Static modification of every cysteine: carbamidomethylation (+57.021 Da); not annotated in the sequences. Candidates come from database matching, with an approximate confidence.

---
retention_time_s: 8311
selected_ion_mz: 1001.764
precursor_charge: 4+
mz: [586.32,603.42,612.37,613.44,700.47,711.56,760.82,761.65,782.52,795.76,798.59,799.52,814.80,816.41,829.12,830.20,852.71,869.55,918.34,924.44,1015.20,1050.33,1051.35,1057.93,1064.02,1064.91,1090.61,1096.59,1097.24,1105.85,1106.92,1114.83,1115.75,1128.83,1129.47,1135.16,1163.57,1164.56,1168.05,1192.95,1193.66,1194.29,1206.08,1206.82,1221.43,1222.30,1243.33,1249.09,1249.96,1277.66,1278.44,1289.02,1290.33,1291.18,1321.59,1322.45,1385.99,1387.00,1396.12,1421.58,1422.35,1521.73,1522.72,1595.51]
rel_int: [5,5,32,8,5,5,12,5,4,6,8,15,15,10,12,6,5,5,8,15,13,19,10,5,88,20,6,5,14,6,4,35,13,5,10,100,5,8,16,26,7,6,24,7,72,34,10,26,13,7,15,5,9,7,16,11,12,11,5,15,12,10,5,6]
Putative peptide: FLENVNVFSLAESLGGVESLIEHPAIMTHASVPPENR
How sure: 99%
Modified residues: none; Molecular formula: C178H279N47O56S; Calculated monoisotopic mass: 4003.0150 Da; Explained intensity: 32%; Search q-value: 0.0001; Precursor neutral mass: 4003.027 Da
Identified fragments: 612.37 -> y5, 1114.83 -> y20^2+, 1164.56 -> y21^2+ +V, 1192.95 -> y22^2+ +G, 1221.43 -> y23^2+ +G, 1277.66 -> y24^2+ +L, 1321.59 -> y25^2+ +S, 1385.99 -> y26^2+ +E, 1421.58 -> y27^2+ +A, 1521.73 -> y29^2+ +SL, 1096.59 -> y31^3+ +VF, 816.41 -> b7, 1050.33 -> b9 +FS, 1163.57 -> b10 +L, 1243.33 -> b23^2+, 613.44 -> y5 iso1, 1051.35 -> b9 iso1

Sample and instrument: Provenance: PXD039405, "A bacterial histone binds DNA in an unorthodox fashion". Experimental condition: organism: Bdellovibrio bacteriovorus; material: cells; extract: sucrose gradient top fraction (soluble cytosolic proteins); method: LTQ Orbitrap Velos, CID, 120 min stepped gradient. Protease used: trypsin. The peptide ions were fragmented by CID. Fragment tolerance: 0.5 m/z.